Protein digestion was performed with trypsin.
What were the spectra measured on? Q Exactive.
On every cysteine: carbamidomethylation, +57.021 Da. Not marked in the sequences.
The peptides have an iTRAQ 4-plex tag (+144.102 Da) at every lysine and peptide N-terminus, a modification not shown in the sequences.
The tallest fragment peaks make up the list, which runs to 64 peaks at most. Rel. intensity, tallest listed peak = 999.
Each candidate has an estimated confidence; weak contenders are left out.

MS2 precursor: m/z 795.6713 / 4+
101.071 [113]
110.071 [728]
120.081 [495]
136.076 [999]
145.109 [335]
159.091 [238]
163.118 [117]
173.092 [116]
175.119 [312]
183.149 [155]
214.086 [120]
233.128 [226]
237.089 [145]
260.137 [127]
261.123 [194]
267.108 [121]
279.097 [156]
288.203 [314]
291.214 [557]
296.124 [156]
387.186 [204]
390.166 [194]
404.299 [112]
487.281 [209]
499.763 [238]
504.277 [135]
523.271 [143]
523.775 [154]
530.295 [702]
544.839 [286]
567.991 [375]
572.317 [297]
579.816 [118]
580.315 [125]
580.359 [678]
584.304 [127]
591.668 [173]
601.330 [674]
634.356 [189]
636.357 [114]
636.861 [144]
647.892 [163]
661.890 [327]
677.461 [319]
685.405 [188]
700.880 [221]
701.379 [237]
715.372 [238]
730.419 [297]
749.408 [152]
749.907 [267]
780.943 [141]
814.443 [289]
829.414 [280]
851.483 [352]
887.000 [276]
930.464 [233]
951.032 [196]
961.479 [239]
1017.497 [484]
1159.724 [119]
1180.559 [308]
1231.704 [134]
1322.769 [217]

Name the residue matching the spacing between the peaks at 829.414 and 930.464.
That is a gap of 101.050, so it matches threonine (T) (residue mass 101.048).

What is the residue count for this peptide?
Its length is 25 residues.

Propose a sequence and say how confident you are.
- FIKPLSNAYHELAQVYSTNNPSELR 0.99

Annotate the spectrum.
immonium Y: 136.076
immonium H: 110.071
b11+++: 530.295
b8++: 580.359
y5+: 601.330
immonium F: 120.081
y9+: 1017.497
b12+++: 567.991
b12++: 851.483
cleaved tag: 145.109
b9++: 661.890
b3+: 677.461
y2+: 288.203
y1+: 175.119
y10+: 1180.559
b10++: 730.419
b7++: 544.839
y7+: 829.414
b13++: 887.000
y6+: 715.372
y8+: 930.464
b9+: 1322.769
b10+++: 487.281
b14++: 951.032
b14+++: 634.356
b13+++: 591.668
y4+: 504.277
y5-NH3+: 584.304
HE internal: 267.108
immonium Q: 101.071